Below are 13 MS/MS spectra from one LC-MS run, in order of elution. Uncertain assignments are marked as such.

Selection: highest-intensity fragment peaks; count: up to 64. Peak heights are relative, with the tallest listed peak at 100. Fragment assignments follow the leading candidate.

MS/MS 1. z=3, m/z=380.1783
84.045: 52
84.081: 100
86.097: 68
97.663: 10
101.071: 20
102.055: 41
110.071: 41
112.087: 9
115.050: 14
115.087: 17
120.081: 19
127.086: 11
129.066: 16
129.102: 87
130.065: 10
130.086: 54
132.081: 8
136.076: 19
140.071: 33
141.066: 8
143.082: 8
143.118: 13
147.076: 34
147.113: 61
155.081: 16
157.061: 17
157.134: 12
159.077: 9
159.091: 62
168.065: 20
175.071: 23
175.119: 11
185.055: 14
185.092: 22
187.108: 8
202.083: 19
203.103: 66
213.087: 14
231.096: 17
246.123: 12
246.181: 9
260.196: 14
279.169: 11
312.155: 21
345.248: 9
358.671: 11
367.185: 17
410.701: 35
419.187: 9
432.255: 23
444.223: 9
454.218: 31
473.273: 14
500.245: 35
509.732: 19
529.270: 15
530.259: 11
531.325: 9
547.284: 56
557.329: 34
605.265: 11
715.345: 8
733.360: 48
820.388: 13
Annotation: 147.113 -> y1; 432.255 -> y3; 547.284 -> y4; 733.360 -> y5; 367.185 -> y5++; 820.388 -> y6; 410.701 -> y6++; 454.218 -> y7++; 231.096 -> b2; 129.102 -> y1-H2O; 130.086 -> y1-NH3; 529.270 -> y4-H2O; 530.259 -> y4-NH3; 715.345 -> y5-H2O; 358.671 -> y5-NH3++; 509.732 -> y8-H2O++; 213.087 -> b2-H2O; 203.103 -> a2; 84.045 -> immonium E-H2O; 84.081 -> immonium K-NH3; 102.055 -> immonium E; 112.087 -> immonium R-NH3; 159.091 -> immonium W
Interpretation: TESSWDREK selected as M+1
Confidence: very strong, 99%

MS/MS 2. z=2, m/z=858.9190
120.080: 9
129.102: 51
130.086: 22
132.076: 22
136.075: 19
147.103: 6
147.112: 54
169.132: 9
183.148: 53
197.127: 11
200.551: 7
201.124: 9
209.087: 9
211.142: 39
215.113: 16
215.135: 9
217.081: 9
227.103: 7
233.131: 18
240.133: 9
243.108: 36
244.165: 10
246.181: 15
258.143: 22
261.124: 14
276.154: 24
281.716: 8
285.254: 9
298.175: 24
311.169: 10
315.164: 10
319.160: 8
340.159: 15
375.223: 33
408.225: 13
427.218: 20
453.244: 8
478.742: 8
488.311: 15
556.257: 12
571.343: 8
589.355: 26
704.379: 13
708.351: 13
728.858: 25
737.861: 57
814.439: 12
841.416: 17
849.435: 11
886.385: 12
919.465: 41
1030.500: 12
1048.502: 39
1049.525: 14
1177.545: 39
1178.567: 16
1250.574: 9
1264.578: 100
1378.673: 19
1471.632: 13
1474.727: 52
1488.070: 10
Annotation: 147.112 -> y1; 276.154 -> y2; 375.223 -> y3; 488.311 -> y4; 589.355 -> y5; 704.379 -> y6; 919.465 -> y8; 1048.502 -> y9; 1177.545 -> y10; 1264.578 -> y11; 1474.727 -> y13; 737.861 -> y13++; 243.108 -> b3; 340.159 -> b4; 453.244 -> b5; 129.102 -> y1-H2O; 130.086 -> y1-NH3; 258.143 -> y2-H2O; 571.343 -> y5-H2O; 814.439 -> y7-H2O; 1030.500 -> y9-H2O; 728.858 -> y13-H2O++; 215.113 -> a3; 183.148 -> int(PL-CO); 201.124 -> int(LS); 211.142 -> int(PL); 217.081 -> int(SE); 298.175 -> int(PLS); 427.218 -> int(PLSE); 556.257 -> int(PLSEE)
Interpretation: GGQPLSEESQN(deam)TLVEK
Confidence: very strong, 98%

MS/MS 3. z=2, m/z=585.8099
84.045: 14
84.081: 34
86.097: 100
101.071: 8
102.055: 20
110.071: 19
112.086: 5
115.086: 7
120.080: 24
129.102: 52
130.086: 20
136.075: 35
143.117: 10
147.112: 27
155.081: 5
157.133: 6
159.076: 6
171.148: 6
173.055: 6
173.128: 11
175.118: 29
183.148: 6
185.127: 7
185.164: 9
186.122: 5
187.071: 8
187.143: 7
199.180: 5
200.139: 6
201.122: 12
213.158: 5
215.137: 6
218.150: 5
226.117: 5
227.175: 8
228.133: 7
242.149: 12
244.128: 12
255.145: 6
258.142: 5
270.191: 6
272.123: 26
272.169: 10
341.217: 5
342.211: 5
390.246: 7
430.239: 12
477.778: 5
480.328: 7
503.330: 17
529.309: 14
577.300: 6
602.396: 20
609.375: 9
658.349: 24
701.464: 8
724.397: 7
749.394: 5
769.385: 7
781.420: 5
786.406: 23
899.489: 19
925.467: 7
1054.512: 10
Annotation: 175.118 -> y1; 272.169 -> y2; 430.239 -> y4; 529.309 -> y5; 658.349 -> y6; 786.406 -> y7; 899.489 -> y8; 173.055 -> b2; 272.123 -> b3; 255.145 -> y2-NH3; 769.385 -> y7-NH3; 244.128 -> a3; 577.300 -> p-NH3++; 258.142 -> int(VGT); 341.217 -> int(VLQ); 84.045 -> immonium Q-NH3; 86.097 -> immonium L/I; 101.071 -> immonium Q; 112.086 -> immonium R-NH3
Interpretation: DGVLQQ(deam)VGTPR
Confidence: very strong, 99%

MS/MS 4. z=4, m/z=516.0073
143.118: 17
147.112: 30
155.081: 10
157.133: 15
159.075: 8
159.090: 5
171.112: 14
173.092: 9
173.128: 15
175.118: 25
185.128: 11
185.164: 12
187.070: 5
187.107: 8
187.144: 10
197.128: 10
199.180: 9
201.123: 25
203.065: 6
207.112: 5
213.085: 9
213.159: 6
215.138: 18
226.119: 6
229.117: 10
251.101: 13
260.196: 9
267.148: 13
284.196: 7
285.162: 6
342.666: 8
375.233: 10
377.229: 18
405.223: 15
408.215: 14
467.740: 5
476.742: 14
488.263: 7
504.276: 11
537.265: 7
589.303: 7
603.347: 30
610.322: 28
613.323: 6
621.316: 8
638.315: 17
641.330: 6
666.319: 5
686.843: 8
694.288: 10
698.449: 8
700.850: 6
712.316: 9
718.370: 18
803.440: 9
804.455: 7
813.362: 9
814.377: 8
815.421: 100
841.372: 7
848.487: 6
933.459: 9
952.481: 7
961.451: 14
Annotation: 175.118 -> y1; 375.233 -> y3; 504.276 -> y4; 603.347 -> y5; 718.370 -> y6; 815.421 -> y7; 408.215 -> y7++; 952.481 -> y8; 476.742 -> y8++; 610.322 -> y11++; 537.265 -> y14+++; 638.315 -> y16+++; 712.316 -> b5; 841.372 -> b6; 467.740 -> y8-H2O++; 267.148 -> a2; 143.118 -> int(GL-CO); 155.081 -> int(PG); 171.112 -> int(GL); 173.128 -> int(VT-CO); 201.123 -> int(VT); 213.085 -> int(PD); 229.117 -> int(VE); 405.223 -> int(FRT)
Interpretation: FFRTC(cam)EPGLHPDVEVTR selected as M+1
Confidence: very strong, 99%

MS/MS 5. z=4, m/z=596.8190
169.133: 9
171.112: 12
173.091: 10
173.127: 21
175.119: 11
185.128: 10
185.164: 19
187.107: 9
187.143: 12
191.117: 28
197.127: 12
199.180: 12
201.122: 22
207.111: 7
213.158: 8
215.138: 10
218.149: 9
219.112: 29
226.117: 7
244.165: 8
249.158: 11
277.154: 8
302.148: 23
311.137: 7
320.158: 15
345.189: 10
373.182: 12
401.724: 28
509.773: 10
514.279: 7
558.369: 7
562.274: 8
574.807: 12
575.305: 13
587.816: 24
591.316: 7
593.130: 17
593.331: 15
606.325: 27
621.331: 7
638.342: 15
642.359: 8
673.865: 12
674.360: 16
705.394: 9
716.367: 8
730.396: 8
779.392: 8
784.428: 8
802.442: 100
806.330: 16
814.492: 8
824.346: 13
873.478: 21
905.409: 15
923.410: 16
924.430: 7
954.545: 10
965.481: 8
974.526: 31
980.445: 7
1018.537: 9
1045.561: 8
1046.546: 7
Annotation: 218.149 -> y2; 558.369 -> y5; 814.492 -> y7; 1018.537 -> y9; 509.773 -> y9++; 638.342 -> y12++; 673.865 -> y13++; 730.396 -> y14++; 824.346 -> b9; 923.410 -> b10; 201.122 -> y2-NH3; 954.545 -> y9-CH4SO; 806.330 -> b9-H2O; 905.409 -> b10-H2O
Interpretation: AAGGDHEVSVLASGIGM(ox)QQALRAK selected as M+2
Confidence: strong, 90%

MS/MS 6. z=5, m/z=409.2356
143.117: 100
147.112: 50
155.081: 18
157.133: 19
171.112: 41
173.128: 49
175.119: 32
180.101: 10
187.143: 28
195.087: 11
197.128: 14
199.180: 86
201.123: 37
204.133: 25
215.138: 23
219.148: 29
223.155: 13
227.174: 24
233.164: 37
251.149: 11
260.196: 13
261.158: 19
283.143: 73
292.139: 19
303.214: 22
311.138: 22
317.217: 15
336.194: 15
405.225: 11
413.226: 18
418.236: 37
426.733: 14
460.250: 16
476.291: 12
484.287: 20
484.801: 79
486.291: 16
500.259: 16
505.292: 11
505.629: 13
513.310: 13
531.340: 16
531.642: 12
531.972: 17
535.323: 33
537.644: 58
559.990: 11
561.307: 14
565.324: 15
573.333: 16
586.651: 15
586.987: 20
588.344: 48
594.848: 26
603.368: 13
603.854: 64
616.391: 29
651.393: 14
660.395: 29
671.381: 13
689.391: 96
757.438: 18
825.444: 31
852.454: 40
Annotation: 175.119 -> y1; 484.801 -> y9++; 535.323 -> y10++; 603.854 -> y11++; 660.395 -> y12++; 486.291 -> y13+++; 757.438 -> y14++; 505.292 -> y14+++; 586.651 -> y16+++; 171.112 -> b2; 476.291 -> y9-NH3++; 594.848 -> y11-H2O++; 651.393 -> y12-H2O++; 825.444 -> b16-NH3++; 143.117 -> a2; 505.629 -> y14+++ isotope; 586.987 -> y16+++ isotope
Interpretation: IGIMP(ox)GHIHTPGRIGIISR selected as M+1
Confidence: moderate, 65%
Not ruled out: IGIM(ox)PGHIHTPGRIGIISR selected as M+1 (very weak, 35%)
The site of the modification is ambiguous.

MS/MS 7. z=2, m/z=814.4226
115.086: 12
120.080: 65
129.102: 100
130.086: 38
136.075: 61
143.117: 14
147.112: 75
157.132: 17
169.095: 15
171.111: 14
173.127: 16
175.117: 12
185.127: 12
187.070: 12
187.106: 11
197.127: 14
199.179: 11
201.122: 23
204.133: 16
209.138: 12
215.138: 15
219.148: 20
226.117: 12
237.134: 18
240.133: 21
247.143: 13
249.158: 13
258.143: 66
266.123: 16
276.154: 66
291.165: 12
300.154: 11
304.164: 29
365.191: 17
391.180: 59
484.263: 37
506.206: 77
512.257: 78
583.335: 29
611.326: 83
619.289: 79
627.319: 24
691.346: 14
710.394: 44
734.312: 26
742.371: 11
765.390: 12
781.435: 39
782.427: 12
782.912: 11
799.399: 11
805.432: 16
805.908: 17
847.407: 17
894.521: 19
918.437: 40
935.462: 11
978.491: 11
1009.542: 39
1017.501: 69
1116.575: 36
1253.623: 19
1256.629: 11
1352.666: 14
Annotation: 147.112 -> y1; 276.154 -> y2; 391.180 -> y3; 506.206 -> y4; 619.289 -> y5; 734.312 -> y6; 847.407 -> y7; 918.437 -> y8; 1017.501 -> y9; 1116.575 -> y10; 1253.623 -> y11; 627.319 -> y11++; 691.346 -> y13++; 247.143 -> b2; 304.164 -> b3; 512.257 -> b5; 611.326 -> b6; 710.394 -> b7; 781.435 -> b8; 894.521 -> b9; 1009.542 -> b10; 1352.666 -> b13; 129.102 -> y1-H2O; 130.086 -> y1-NH3; 258.143 -> y2-H2O; 219.148 -> a2; 484.263 -> a5; 583.335 -> a6; 805.908 -> p-NH3++; 143.117 -> int(VA-CO); 157.132 -> int(AI-CO); 171.111 -> int(VA); 185.127 -> int(AI); 209.138 -> int(HV-CO); 237.134 -> int(HV); 266.123 -> int(GAH); 300.154 -> int(AID); 365.191 -> int(GAHV); 120.080 -> immonium F
Interpretation: VFGAHVVAIDIN(deam)DEK
Confidence: very strong, 99%

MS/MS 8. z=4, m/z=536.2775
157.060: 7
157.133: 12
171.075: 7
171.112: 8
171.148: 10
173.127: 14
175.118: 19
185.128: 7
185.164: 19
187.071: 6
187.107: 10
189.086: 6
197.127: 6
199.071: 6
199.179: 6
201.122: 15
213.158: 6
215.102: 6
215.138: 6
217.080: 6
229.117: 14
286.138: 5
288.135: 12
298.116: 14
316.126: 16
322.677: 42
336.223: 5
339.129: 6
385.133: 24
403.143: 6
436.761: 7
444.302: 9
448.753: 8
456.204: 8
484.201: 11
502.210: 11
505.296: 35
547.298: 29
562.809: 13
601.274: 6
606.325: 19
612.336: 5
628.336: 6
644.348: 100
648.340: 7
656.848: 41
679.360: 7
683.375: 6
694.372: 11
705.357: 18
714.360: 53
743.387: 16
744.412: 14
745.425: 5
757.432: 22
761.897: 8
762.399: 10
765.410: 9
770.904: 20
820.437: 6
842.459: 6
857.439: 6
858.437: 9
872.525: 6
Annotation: 175.118 -> y1; 444.302 -> y3; 448.753 -> y7++; 505.296 -> y8++; 562.809 -> y9++; 606.325 -> y10++; 656.848 -> y11++; 770.904 -> y13++; 820.437 -> y14++; 547.298 -> y14+++; 217.080 -> b2; 403.143 -> b4; 502.210 -> b5; 601.274 -> b6; 714.360 -> b7; 679.360 -> y5-NH3; 648.340 -> y11-NH3++; 705.357 -> y12-H2O++; 761.897 -> y13-H2O++; 199.071 -> b2-H2O; 385.133 -> b4-H2O; 484.201 -> b5-H2O; 189.086 -> a2; 173.127 -> int(LS-CO); 185.164 -> int(VI-CO); 187.071 -> int(AD); 187.107 -> int(DV-CO); 201.122 -> int(LS); 213.158 -> int(VI); 215.102 -> int(DV); 229.117 -> int(ID); 286.138 -> int(ADV); 762.399 -> y13-H2O++ isotope
Interpretation: ESADVVIDTSDLSIHDLRR selected as M+1
Confidence: very strong, 99%

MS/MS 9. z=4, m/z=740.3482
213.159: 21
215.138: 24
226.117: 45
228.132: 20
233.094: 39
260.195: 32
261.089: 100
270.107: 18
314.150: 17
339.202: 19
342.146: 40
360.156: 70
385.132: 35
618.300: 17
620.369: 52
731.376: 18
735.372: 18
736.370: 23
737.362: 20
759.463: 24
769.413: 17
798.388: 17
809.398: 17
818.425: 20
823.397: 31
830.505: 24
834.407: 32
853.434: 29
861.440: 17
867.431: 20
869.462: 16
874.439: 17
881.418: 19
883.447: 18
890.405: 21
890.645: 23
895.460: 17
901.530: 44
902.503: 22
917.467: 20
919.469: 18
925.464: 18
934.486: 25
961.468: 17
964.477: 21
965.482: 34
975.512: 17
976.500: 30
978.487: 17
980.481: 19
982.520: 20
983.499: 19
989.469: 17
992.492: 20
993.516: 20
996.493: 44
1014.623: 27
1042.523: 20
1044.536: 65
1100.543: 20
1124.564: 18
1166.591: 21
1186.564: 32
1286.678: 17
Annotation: 260.195 -> y2; 1044.536 -> y9; 1286.678 -> y11; 934.486 -> y16++; 1042.523 -> y18++; 823.397 -> y22+++; 261.089 -> b2; 360.156 -> b3; 342.146 -> b3-H2O; 233.094 -> a2; 270.107 -> int(PGD); 385.132 -> int(PGDN(deam))
Interpretation: EMVMPGDN(deam)TDMTVHLNKPIAMEENLK
Confidence: very weak, 35%
Not ruled out: EMVMPGDNTDMTVHLN(deam)KPIAMEENLK (very weak, 35%)
The site of the modification is ambiguous.

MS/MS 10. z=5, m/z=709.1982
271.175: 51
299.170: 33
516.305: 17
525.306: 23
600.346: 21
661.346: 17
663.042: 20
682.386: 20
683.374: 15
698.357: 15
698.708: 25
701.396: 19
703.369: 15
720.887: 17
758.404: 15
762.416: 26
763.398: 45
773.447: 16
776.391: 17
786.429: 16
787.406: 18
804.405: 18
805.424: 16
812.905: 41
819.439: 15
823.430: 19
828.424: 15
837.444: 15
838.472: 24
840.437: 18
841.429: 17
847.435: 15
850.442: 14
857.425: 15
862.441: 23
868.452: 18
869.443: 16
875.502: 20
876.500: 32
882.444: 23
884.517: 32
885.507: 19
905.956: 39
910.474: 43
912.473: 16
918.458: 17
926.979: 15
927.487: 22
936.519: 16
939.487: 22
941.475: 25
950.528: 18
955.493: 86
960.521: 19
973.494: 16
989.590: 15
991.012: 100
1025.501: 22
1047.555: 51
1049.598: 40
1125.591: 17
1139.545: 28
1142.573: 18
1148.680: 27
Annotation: 682.386 -> y6; 838.472 -> y8; 819.439 -> y15++; 926.979 -> y18++; 955.493 -> y19++; 991.012 -> y20++; 1047.555 -> y21++; 698.708 -> y21+++; 1125.591 -> y23++; 299.170 -> b4; 271.175 -> a4; 927.487 -> y18++ isotope
Interpretation: AAGVVLLRPASPGTGVIAGGSARAVLEC(cam)AGVHDVLAK selected as M+2
Confidence: strong, 90%

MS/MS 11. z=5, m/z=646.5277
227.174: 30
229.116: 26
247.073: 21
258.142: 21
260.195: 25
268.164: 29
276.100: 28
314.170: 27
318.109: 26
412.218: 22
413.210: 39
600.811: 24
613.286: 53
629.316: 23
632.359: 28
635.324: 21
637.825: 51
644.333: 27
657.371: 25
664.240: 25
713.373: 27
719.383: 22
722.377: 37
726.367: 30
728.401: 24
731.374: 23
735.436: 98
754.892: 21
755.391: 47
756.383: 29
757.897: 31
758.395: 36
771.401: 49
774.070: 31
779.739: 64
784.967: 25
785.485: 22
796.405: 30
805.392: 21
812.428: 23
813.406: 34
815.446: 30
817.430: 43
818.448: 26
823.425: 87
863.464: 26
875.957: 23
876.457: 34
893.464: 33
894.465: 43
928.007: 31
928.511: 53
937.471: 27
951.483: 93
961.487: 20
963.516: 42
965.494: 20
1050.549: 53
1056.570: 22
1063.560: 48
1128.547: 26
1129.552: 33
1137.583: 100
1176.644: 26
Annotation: 413.210 -> y3; 613.286 -> y5; 726.367 -> y6; 823.425 -> y7; 412.218 -> y7++; 894.465 -> y8; 951.483 -> y9; 1050.549 -> y10; 1137.583 -> y11; 637.825 -> y12++; 771.401 -> y15++; 779.739 -> y22+++; 817.430 -> y23+++; 893.464 -> y25+++; 276.100 -> b3; 664.240 -> b7; 258.142 -> y2-H2O; 876.457 -> y8-H2O; 629.316 -> y12-NH3++; 812.428 -> y16-NH3++; 1129.552 -> b22-H2O++; 227.174 -> int(LI); 229.116 -> int(DL); 247.073 -> int(MD); 268.164 -> int(VPA); 314.170 -> int(IAE); 318.109 -> int(AMD)
Interpretation: M(ox)GAAAMDLIAEGRPWVPAVHSVGAPLAEHEK selected as M+2
Confidence: moderate, 65%
Not ruled out: MGAAAM(ox)DLIAEGRPWVPAVHSVGAPLAEHEK selected as M+2 (very weak, 35%)
The site of the modification is ambiguous.

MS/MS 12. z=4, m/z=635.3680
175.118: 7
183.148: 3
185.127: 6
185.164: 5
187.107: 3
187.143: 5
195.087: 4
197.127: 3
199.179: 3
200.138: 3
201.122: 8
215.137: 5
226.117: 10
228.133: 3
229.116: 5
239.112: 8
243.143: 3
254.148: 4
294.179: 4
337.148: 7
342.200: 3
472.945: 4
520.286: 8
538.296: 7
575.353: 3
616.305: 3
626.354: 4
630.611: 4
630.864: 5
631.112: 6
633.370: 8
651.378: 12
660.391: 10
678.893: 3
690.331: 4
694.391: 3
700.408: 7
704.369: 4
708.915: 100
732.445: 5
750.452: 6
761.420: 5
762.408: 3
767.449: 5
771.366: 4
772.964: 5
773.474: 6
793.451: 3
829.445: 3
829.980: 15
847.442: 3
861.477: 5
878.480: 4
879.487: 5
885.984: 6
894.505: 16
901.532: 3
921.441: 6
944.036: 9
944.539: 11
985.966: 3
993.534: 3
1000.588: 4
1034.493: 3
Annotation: 175.118 -> y1; 694.391 -> y6; 793.451 -> y7; 660.391 -> y12++; 708.915 -> y13++; 472.945 -> y13+++; 772.964 -> y14++; 829.980 -> y15++; 894.505 -> y16++; 944.036 -> y17++; 1000.588 -> y18++; 700.408 -> y19+++; 239.112 -> b2; 538.296 -> b5; 651.378 -> b6; 750.452 -> b7; 879.487 -> b8; 993.534 -> b9; 885.984 -> y16-NH3++; 520.286 -> b5-H2O; 633.370 -> b6-H2O; 732.445 -> b7-H2O; 861.477 -> b8-H2O; 630.611 -> p-H2O++++; 630.864 -> p-NH3++++; 185.127 -> int(AL); 187.107 -> int(SV); 187.143 -> int(TL-CO); 197.127 -> int(TL-H2O); 201.122 -> int(LS); 215.137 -> int(TL); 229.116 -> int(VE); 243.143 -> int(NK); 254.148 -> int(PGV); 342.200 -> int(LVE); 631.112 -> p-NH3++++ isotope; 944.539 -> y17++ isotope
Interpretation: HTLSVLVENKPGVLTRVSALFTR selected as M+1
Confidence: very strong, 99%

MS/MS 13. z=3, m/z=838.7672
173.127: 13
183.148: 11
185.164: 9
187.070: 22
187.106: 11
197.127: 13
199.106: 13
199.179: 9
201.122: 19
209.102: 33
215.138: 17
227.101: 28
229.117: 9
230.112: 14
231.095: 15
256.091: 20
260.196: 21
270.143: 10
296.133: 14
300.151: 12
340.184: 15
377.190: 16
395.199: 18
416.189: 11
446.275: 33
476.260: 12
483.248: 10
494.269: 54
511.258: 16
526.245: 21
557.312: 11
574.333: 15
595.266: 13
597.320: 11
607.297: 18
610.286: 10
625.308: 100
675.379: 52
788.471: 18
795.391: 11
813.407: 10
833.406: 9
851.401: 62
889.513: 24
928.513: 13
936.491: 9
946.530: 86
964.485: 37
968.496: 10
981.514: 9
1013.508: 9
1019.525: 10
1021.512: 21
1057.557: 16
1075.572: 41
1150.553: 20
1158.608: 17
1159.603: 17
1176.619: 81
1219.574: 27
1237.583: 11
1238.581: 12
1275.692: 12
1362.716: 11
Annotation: 260.196 -> y2; 446.275 -> y3; 574.333 -> y4; 675.379 -> y5; 788.471 -> y6; 889.513 -> y7; 946.530 -> y8; 1075.572 -> y9; 1176.619 -> y10; 1275.692 -> y11; 1362.716 -> y12; 209.102 -> b2; 296.133 -> b3; 395.199 -> b4; 494.269 -> b5; 625.308 -> b6; 851.401 -> b8; 964.485 -> b9; 1021.512 -> b10; 511.258 -> b10++; 1150.553 -> b11; 1237.583 -> b12; 557.312 -> y4-NH3; 928.513 -> y8-H2O; 1057.557 -> y9-H2O; 1158.608 -> y10-H2O; 1159.603 -> y10-NH3; 377.190 -> b4-H2O; 476.260 -> b5-H2O; 607.297 -> b6-H2O; 1219.574 -> b12-H2O; 610.286 -> b12-H2O++; 936.491 -> a9; 173.127 -> int(VT-CO); 187.070 -> int(GE); 187.106 -> int(SV); 197.127 -> int(TI-H2O); 199.106 -> int(PE-CO); 201.122 -> int(VT); 215.138 -> int(TI); 227.101 -> int(PE); 230.112 -> int(TQ); 231.095 -> int(TE); 340.184 -> int(PEL); 416.189 -> int(TQW); 526.245 -> int(PELGE); 1238.581 -> b12 isotope
Interpretation: AHSVVMPELGESVTEGTITQWLK selected as M+2
Confidence: very strong, 99%

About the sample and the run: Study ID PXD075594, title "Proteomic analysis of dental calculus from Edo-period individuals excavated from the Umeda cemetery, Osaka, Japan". Calculus (<10 mg) decalcified with EDTA (Tryps-IN protocol); EDTA supernatant and washed pellet fractions digested with trypsin and Lys-C, C18 StageTip cleanup; LC-MS/MS on Orbitrap Q Exactive Plus. Experimental condition: organism: Homo sapiens; material: dental calculus (archaeological). Digestion protease: trypsin. Mass spectrometer Q Exactive Plus, fragmentation HCD.